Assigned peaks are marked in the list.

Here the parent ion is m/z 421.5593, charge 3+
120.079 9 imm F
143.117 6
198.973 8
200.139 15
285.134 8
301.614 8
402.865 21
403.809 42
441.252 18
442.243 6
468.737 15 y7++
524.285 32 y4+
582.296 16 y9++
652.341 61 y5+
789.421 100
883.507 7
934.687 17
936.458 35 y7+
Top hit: VNIFHQYSVR
Conf.: probable, 85%
Modified residues: none
Calculated mass: 1261.6568 Da
Error: -0.5 ppm
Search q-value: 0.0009
Taxon: Homo sapiens
Measured neutral mass: 1261.656 Da
Peptide ends: one end was not made by the enzyme

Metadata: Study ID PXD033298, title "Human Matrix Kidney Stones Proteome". Organism(s): Homo sapiens. The sample: material: kidney matrix stone; clinical group: nephrolithiasis; extract: guanidine HCl/EDTA protein extract, tryptic digest. Proteins were subjected to digestion with trypsin. For these measurements the instrument was Orbitrap Fusion.